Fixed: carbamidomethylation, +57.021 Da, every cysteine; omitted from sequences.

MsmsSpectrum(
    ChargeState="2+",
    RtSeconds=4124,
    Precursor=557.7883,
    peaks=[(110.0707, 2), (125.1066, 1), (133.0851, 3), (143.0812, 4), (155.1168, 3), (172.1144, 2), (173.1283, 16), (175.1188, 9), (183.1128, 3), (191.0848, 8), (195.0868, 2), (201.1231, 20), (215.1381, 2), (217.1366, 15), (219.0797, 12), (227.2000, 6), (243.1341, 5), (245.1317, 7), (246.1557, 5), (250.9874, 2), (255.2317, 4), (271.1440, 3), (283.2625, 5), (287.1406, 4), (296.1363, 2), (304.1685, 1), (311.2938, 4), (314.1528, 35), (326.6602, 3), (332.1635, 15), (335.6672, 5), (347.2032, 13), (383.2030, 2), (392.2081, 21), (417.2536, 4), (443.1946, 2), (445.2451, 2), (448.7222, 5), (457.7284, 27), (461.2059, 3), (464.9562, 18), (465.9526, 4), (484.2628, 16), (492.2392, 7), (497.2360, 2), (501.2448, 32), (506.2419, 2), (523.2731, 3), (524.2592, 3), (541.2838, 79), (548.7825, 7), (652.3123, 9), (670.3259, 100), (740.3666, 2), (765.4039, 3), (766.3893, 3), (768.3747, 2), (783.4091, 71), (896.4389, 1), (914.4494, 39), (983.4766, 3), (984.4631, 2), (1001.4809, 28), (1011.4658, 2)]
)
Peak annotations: 110.0707 is Imm-H, 173.1283 is a2, 175.1188 is y1, 183.1128 is b2-H2O, 191.0848 is int. SM-CO, 195.0868 is int. GH, 201.1231 is b2, 215.1381 is int. LE-CO, 217.1366 is int. ML-CO, 219.0797 is int. SM, 243.1341 is int. LE, 245.1317 is int. ML, 246.1557 is y2, 271.1440 is y5(2+), 296.1363 is int. GHT, 304.1685 is a3, 314.1528 is b3-H2O, 326.6602 is y6-H2O(2+), 332.1635 is b3, 335.6672 is y6(2+), 347.2032 is y3, 383.2030 is y7-H2O(2+), 392.2081 is y7(2+), 417.2536 is a4, 445.2451 is b4, 448.7222 is y8-H2O(2+), 457.7284 is y8(2+), 461.2059 is int. SMLE, 484.2628 is y4, 492.2392 is y9-H2O(2+), 501.2448 is y9(2+), 523.2731 is y5-H2O, 524.2592 is y5-NH3, 541.2838 is y5, 548.7825 is parent-H2O(2+), 652.3123 is y6-H2O, 670.3259 is y6, 765.4039 is y7-H2O, 766.3893 is y7-NH3, 768.3747 is b7, 783.4091 is y7, 896.4389 is y8-H2O, 914.4494 is y8, 983.4766 is y9-H2O, 984.4631 is y9-NH3, 1001.4809 is y9
Candidates:
* LSMLEGHTAR, 99%
Mods: none | Molecular formula: C46H79N15O15S | Calculated mass: 1113.5601 Da | Precursor mass error: +1.8 ppm | Cleavages seen: 9 of 9 | Observed mass: 1113.562 Da | Stretches of unproven order: none

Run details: Organism: Homo sapiens. Enzyme: trypsin. The technique used to fragment the peptides was HCD.